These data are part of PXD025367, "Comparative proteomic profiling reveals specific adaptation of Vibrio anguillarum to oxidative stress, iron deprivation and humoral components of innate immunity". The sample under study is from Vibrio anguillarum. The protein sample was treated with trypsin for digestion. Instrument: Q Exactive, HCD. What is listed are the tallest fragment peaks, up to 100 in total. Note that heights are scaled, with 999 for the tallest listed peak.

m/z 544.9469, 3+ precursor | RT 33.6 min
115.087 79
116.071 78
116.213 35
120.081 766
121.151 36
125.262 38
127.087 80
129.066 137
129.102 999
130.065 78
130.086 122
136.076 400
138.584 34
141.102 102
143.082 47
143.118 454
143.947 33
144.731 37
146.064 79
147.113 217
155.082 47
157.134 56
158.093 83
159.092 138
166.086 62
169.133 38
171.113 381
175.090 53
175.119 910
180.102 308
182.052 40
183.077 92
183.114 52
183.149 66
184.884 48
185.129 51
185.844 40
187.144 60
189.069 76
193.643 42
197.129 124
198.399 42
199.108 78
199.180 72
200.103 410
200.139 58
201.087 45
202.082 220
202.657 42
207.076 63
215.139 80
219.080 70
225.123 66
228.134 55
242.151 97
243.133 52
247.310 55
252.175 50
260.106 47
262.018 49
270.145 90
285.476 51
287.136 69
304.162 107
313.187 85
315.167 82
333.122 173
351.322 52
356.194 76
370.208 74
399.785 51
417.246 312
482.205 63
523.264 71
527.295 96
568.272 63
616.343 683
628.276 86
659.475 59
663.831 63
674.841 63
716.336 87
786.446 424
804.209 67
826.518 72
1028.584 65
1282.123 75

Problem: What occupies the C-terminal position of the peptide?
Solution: Arginine, i.e. R.

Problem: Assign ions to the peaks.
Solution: 175.119 is y1; 304.162 is y2; 417.246 is y3; 616.343 is y5; 786.446 is y7; 219.080 is b2; 333.122 is b3; 716.336 is b7; 158.093 is y1-NH3; 287.136 is y2-NH3; 527.295 is y4-H2O; 628.276 is b6-NH3; 242.151 is internal GLA; 260.106 is internal AMG; 313.187 is internal LQA; 315.167 is internal SNL; 356.194 is internal NLQ; 370.208 is internal GLAQ

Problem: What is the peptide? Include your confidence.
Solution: MSNLQAAMGLAQIER
Confidence: 99%

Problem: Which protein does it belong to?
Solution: Probable perosamine synthetase (orf40x4, O31009), residues 231 to 245; number of other genes with the same peptide: 2.